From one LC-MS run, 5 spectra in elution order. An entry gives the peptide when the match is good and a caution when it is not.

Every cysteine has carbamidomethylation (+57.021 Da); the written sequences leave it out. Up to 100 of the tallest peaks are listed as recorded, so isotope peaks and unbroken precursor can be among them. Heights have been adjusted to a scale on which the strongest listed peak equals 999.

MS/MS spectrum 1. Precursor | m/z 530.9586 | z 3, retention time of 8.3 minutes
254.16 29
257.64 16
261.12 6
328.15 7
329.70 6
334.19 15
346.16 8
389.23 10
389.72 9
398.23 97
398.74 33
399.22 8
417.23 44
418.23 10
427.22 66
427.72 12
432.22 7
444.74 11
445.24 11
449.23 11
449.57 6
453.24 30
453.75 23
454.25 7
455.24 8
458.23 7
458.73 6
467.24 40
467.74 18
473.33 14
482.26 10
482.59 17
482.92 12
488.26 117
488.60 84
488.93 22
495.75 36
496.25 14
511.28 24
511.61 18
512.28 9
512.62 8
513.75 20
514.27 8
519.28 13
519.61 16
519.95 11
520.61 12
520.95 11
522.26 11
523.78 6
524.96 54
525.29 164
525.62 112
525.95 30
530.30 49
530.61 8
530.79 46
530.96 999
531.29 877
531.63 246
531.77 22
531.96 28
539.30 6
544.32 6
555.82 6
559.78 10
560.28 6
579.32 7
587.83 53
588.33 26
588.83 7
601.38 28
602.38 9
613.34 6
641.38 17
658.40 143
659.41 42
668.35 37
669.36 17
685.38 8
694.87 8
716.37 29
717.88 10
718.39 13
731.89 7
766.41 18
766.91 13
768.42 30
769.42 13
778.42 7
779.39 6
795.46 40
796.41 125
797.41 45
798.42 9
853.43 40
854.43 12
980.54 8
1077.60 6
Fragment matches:
- 601.38: y5
- 658.40: y6
- 329.70: y6(2+)
- 795.46: y7
- 398.23: y7(2+)
- 980.54: y9
- 1077.60: y10
- 539.30: y10(2+)
- 587.83: y11(2+)
- 717.88: y13(2+)
- 254.16: b2
- 417.23: b3
- 257.64: b4(2+)
- 668.35: b6
- 796.41: b7
- 467.24: b8(2+)
- 495.75: b9(2+)
- 559.78: b10(2+)
- 641.38: y6-NH3
- 389.72: y7-NH3(2+)
- 482.26: y9-NH3(2+)
- 399.22: b3-H2O
- 779.39: b7-NH3
- 458.23: b8-H2O(2+)
- 389.23: a3
- 768.42: a7
- 524.96: precursor-H2O(3+)
- 525.29: precursor-NH3(3+)
- 530.96: precursor(3+)
- 261.12: internal-PY
- 398.74: y7(2+) isotope
- 418.23: b3 isotope
- 467.74: b8(2+) isotope
- 496.25: b9(2+) isotope
- 525.62: precursor-NH3(3+) isotope
- 525.95: precursor-NH3(3+) 2nd isotope
- 531.29: precursor(3+) isotope
- 531.63: precursor(3+) 2nd isotope
- 531.96: precursor(3+) 3rd isotope
- 560.28: b10(2+) isotope
- 588.33: y11(2+) isotope
- 588.83: y11(2+) 2nd isotope
- 602.38: y5 isotope
- 659.41: y6 isotope
- 669.36: b6 isotope
- 718.39: y13(2+) isotope
- 769.42: a7 isotope
- 797.41: b7 isotope
- 798.42: b7 2nd isotope
First choice: RPYPPGQHGQGR[+14.0157]VK (fair, 75%) / RPYPPGQHGQGRVK[+14.0157] (speculative, 10%)
Localization is not certain.

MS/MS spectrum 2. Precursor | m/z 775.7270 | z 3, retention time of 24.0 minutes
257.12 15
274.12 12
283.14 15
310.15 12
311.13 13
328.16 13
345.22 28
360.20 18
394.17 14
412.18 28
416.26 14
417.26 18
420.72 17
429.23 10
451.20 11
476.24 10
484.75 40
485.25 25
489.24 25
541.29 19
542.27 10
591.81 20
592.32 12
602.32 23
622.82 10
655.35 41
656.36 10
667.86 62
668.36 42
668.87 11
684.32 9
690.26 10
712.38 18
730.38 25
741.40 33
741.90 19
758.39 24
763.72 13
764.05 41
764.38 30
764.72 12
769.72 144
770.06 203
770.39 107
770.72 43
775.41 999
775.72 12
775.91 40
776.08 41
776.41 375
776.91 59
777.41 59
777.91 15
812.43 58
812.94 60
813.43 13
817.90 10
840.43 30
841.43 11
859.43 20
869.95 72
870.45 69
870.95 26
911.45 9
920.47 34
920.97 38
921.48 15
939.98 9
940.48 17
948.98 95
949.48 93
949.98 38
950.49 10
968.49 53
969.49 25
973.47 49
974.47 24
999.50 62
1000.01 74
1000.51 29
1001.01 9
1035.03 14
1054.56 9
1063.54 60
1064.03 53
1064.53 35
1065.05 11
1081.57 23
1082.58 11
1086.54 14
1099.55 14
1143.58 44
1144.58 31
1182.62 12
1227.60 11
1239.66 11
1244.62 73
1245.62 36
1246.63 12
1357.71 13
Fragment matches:
- 345.22: y3
- 667.86: y12(2+)
- 741.40: y13(2+)
- 812.43: y15(2+)
- 869.95: y16(2+)
- 920.47: y17(2+)
- 948.98: y18(2+)
- 999.50: y19(2+)
- 1035.03: y20(2+)
- 1063.54: y21(2+)
- 257.12: b3
- 328.16: b4
- 939.98: y18-H2O(2+)
- 940.48: y18-NH3(2+)
- 310.15: b4-H2O
- 311.13: b4-NH3
- 412.18: b5-NH3
- 769.72: precursor-H2O(3+)
- 668.36: y12(2+) isotope
- 668.87: y12(2+) 2nd isotope
- 741.90: y13(2+) isotope
- 770.06: precursor-H2O(3+) isotope
- 770.39: precursor-H2O(3+) 2nd isotope
- 770.72: precursor-H2O(3+) 3rd isotope
- 812.94: y15(2+) isotope
- 813.43: y15(2+) 2nd isotope
- 870.45: y16(2+) isotope
- 870.95: y16(2+) 2nd isotope
- 920.97: y17(2+) isotope
- 921.48: y17(2+) 2nd isotope
- 949.48: y18(2+) isotope
- 949.98: y18(2+) 2nd isotope
- 1000.01: y19(2+) isotope
- 1000.51: y19(2+) 2nd isotope
- 1001.01: y19(2+) 3rd isotope
- 1064.03: y21(2+) isotope
- 1064.53: y21(2+) 2nd isotope
First choice: QAGATGTN[+0.9840]AAFPAERPNPLDAVR (firm, 99%)
Share of listed intensity explained: 39%; Bond coverage: 10 of 22; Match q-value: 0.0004

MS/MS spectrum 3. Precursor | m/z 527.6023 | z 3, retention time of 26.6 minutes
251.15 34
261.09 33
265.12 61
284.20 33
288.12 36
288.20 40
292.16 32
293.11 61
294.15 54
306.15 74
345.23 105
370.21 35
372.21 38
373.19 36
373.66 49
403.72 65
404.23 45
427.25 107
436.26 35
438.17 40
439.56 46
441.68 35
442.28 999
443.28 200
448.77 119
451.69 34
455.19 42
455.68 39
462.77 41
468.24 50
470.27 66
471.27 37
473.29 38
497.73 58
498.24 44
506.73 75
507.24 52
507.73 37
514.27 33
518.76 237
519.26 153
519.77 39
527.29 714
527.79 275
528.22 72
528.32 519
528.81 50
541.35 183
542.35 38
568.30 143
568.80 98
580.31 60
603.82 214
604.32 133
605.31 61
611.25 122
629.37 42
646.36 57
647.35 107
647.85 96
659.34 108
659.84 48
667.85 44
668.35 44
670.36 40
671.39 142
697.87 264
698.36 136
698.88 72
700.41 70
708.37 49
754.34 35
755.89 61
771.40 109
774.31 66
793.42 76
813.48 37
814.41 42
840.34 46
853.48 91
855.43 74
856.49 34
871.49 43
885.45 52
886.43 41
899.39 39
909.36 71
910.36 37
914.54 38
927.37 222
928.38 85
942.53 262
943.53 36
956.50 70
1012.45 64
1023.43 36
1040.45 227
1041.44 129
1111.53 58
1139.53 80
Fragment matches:
- 345.23: y3
- 442.28: y4
- 541.35: y5
- 942.53: y9
- 603.82: y11(2+)
- 647.35: y12(2+)
- 697.87: y13(2+)
- 288.12: b3
- 840.34: b8
- 927.37: b9
- 1040.45: b10
- 1139.53: b11
- 462.77: y9-H2O(2+)
- 909.36: b9-H2O
- 1023.43: b10-NH3
- 1111.53: a11
- 265.12: internal-E[+21.9819]I
- 443.28: y4 isotope
- 542.35: y5 isotope
- 604.32: y11(2+) isotope
- 647.85: y12(2+) isotope
- 910.36: b9-H2O isotope
- 928.38: b9 isotope
- 943.53: y9 isotope
First choice: ADTSEISNSLVPLGR and a sodium ion in place of a proton (+21.982 Da), position not fixed by the fragments (good, 90%)

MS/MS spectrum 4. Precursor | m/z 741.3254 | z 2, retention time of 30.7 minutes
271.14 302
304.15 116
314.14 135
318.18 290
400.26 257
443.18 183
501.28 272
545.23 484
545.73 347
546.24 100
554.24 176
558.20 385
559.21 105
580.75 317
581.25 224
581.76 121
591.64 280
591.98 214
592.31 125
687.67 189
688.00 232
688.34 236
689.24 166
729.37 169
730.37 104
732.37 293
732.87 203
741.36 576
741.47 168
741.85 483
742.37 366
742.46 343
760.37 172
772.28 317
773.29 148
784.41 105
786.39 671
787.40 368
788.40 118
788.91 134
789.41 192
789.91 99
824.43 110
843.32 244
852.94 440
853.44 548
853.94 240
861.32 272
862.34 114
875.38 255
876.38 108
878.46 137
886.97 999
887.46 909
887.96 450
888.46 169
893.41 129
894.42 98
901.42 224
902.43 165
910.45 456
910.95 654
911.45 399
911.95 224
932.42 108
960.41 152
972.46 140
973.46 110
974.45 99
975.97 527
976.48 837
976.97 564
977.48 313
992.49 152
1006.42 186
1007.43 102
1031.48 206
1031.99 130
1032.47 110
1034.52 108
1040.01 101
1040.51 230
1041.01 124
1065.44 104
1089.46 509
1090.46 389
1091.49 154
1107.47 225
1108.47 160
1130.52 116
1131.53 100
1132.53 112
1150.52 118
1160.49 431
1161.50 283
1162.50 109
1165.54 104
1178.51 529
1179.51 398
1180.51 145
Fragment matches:
- 304.15: y3
- 318.18: b3
- 875.38: b8
- 1006.42: b9
- 1107.47: b10
- 1178.51: b11
- 1089.46: b10-H2O
- 1160.49: b11-H2O
- 876.38: b8 isotope
- 1007.43: b9 isotope
- 1090.46: b10-H2O isotope
- 1108.47: b10 isotope
- 1161.50: b11-H2O isotope
- 1162.50: b11-H2O 2nd isotope
- 1179.51: b11 isotope
- 1180.51: b11 2nd isotope
First choice: FGLPTDEDMTAVAD (fair, 80%)

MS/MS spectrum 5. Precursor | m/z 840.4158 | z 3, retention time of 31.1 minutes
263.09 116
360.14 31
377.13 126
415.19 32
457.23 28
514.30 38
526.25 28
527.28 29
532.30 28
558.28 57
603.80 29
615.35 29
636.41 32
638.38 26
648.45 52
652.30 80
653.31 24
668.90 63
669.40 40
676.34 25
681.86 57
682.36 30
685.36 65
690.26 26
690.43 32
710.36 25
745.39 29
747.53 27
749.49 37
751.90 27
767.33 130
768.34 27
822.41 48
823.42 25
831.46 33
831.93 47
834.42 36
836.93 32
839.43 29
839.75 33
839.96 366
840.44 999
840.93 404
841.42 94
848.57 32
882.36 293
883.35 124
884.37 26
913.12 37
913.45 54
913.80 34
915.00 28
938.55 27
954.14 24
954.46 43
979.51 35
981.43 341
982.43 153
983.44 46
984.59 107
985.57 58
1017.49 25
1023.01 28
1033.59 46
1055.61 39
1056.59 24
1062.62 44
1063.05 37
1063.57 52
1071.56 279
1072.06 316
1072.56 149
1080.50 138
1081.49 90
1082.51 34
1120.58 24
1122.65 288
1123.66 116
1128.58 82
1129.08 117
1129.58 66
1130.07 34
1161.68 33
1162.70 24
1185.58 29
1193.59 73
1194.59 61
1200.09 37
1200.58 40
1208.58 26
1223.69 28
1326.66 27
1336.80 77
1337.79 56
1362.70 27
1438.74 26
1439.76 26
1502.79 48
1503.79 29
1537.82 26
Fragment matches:
- 652.30: y5
- 767.33: y6
- 882.36: y7
- 981.43: y8
- 1080.50: y9
- 1193.59: y10
- 1502.79: y13
- 751.90: y13(2+)
- 915.00: y16(2+)
- 979.51: y17(2+)
- 1071.56: y19(2+)
- 1128.58: y20(2+)
- 263.09: b2
- 377.13: b3
- 690.26: b6
- 1438.74: b13
- 1537.82: b14
- 1063.05: y19-NH3(2+)
- 1185.58: y21-NH3(2+)
- 1208.58: b11-H2O
- 834.42: precursor-NH3(3+)
- 415.19: internal-PSET
- 648.45: internal-PKPLVL
- 653.31: y5 isotope
- 768.34: y6 isotope
- 982.43: y8 isotope
- 983.44: y8 2nd isotope
- 1072.06: y19(2+) isotope
- 1072.56: y19(2+) 2nd isotope
- 1194.59: y10 isotope
- 1503.79: y13 isotope
First choice: MMNPSETPKPLVLVVDDYQDAR at M+1 (firm, 99%)
Share of listed intensity explained: 37%; Bond coverage: 11 of 21; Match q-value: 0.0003

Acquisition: The sample was taken from Myxococcus xanthus DK 1622. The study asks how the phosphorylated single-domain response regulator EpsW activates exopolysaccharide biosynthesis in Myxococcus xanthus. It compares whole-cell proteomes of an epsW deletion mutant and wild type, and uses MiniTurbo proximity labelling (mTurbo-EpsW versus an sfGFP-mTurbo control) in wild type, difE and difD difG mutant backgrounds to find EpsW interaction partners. Sample details: strain: DK1622 background; material: cells. The proteins had been digested by trypsin. The instrument in this experiment was Orbitrap Exploris 480; ions were fragmented by HCD.